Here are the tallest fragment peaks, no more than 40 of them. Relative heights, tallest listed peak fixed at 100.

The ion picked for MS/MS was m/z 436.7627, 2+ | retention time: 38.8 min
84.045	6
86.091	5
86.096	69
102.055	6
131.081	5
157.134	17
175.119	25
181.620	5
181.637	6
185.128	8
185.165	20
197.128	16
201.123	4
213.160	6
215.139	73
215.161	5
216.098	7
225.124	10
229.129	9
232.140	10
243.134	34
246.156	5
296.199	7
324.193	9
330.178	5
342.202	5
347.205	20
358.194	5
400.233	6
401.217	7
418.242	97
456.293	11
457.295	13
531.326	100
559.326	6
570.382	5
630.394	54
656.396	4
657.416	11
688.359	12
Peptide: ELVIATAR - 99%
Error: -2.1 ppm
Bond coverage: 6 of 7
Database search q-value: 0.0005
Species: Arabidopsis thaliana
Order taken from the database: E1-L2
Fragment assignments:
ion	m/z
imm E-H2O	84.045
imm L/I	86.096
a1	102.055
internal-IA-CO	157.134
y1	175.119
internal-IA	185.128
internal-LV-CO	185.165
internal-LV	213.160
a2	215.139
b2-H2O	225.124
y2-NH3	229.129
b2	243.134
y2	246.156
b3-H2O	324.193
y3-NH3	330.178
b3	342.202
y3	347.205
y4-H2O	400.233
y4-NH3	401.217
y4	418.242
y5	531.326
y6	630.394

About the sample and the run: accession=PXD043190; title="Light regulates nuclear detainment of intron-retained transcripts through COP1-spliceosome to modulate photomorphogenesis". The sample originates from Arabidopsis thaliana. Recorded for this sample: genotype: DCS3 overexpression (HA tag); treatment: immunoprecipitation bait DCS3 (HA tag). The sample was digested using trypsin. The instrument was Orbitrap Fusion, and the fragmentation method was HCD.